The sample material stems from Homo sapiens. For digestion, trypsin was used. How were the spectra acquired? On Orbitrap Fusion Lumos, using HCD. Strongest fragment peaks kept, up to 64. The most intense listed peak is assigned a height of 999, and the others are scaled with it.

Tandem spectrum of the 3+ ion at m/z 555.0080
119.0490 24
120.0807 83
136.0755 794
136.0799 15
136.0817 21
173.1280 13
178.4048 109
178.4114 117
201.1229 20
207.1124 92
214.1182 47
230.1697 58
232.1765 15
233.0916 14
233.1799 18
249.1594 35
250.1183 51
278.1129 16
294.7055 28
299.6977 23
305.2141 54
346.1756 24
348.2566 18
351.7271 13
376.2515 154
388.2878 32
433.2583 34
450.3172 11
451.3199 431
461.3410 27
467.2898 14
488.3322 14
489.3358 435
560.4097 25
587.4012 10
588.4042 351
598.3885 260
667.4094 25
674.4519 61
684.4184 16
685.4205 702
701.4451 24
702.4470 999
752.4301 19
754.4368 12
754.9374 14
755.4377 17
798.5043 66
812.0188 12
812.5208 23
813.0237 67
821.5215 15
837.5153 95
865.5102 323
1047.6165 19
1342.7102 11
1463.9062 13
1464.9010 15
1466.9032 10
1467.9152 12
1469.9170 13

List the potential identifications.
[TMTpro]-ALVNYISFK[TMTpro]
Confidence in the match: confident
Not ruled out: none found

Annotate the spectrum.
b4 702.4470; Imm-Y 136.0755; y3 685.4205; b2 489.3358; y1 451.3199; b3 588.4042; b5 865.5102; y2 598.3885; b1 376.2515; a5 837.5153; Imm-F 120.0807; y4 798.5043; a4 674.4519; cleaved tag 305.2141; internal NY-CO 250.1183; internal VN 214.1182; a2 461.3410; y3-H2O 667.4094; a3 560.4097; y2^2 299.6977; internal IS 201.1229; b7-H2O 1047.6165; a1 348.2566; internal NY 278.1129; internal IS-CO 173.1280

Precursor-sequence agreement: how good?
Error +1.2 ppm vs. calculated m/z 555.0073.

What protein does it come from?
Alpha-1-antiproteinase (SERPINA1, P34955, Bos taurus), residues 205 to 213.

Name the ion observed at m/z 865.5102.
m/z 865.5102 represents b5, namely the first 5 residues (ALVNY), charge 1+.